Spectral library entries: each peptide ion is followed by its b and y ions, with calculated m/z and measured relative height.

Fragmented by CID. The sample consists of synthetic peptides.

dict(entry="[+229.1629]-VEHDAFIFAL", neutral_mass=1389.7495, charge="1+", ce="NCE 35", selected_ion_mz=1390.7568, mz=[458.281,595.340,710.367,781.404,928.473,933.483,1041.557,1062.526,1188.625,1259.662], intensity=[60,70,549,270,769,50,999,30,879,849], label=["b(2)","b(3)","b(4)","b(5)","b(6)","y(8)","b(7)","y(9)","b(8)","b(9)"])

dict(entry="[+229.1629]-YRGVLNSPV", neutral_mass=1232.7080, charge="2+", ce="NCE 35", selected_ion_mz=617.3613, mz=[215.139,302.171,353.216,393.234,409.758,466.779,510.295,529.298,549.335,558.822,606.356,705.424,818.509,841.489,932.552,1019.584], intensity=[437,94,31,47,94,390,999,31,172,546,31,94,156,47,297,500], label=["y(2)","y(3)","b(4)²⁺","b(1)","b(5)²⁺","b(6)²⁺","b(7)²⁺","y(5)","b(2)","b(8)²⁺","b(3)","b(4)","b(5)","y(8)","b(6)","b(7)"])

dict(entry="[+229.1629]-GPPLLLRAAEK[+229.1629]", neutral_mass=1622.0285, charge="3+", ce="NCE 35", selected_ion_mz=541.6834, mz=[188.642,253.163,287.192,288.681,324.200,376.276,384.244,402.250,458.793,481.297,488.829,505.318,515.335,524.347,559.866,571.877,576.355,594.381,620.403,624.387,647.393,668.929,707.465,803.494,820.549,916.578,1239.799], intensity=[40,120,260,40,40,609,80,80,100,20,619,450,260,110,100,30,559,649,170,390,999,949,839,20,170,10,30], label=["y(1)²⁺","y(2)²⁺","b(1)","y(3)²⁺","y(4)²⁺","y(1)","b(2)","y(5)²⁺","y(6)²⁺","b(3)","b(7)²⁺","y(2)","y(7)²⁺","b(8)²⁺","b(9)²⁺","y(8)²⁺","y(3)","b(4)","y(9)²⁺","b(10)²⁺","y(4)","y(10)²⁺","b(5)","y(5)","b(6)","y(6)","y(9)"])

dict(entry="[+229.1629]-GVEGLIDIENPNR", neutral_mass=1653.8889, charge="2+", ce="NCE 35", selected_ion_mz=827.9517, mz=[287.192,386.260,500.258,515.303,572.324,629.300,684.859,685.408,742.384,798.492,857.411,913.519,970.495,1026.603,1083.579,1140.601,1155.646,1269.689,1368.712,1480.785], intensity=[60,140,380,210,80,50,10,180,999,170,120,979,100,90,30,250,340,270,30,60], label=["b(1)","b(2)","y(4)","b(3)","b(4)","y(5)","y(12)²⁺","b(5)","y(6)","b(6)","y(7)","b(7)","y(8)","b(8)","y(9)","y(10)","b(9)","b(10)","y(12)","b(12)"])

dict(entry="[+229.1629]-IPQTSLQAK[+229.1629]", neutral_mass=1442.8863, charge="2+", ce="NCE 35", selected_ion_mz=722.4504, mz=[343.254,376.276,447.313,551.327,568.366,575.371,669.413,688.456,756.445,775.488,869.529,876.535,997.588,1004.594,1068.625,1101.646], intensity=[290,80,130,90,20,70,40,80,40,90,20,110,40,50,30,999], label=["b(1)","y(1)","y(2)","y(8)²⁺","b(3)","y(3)","b(4)","y(4)","b(5)","y(5)","b(6)","y(6)","b(7)","y(7)","b(8)","y(8)"])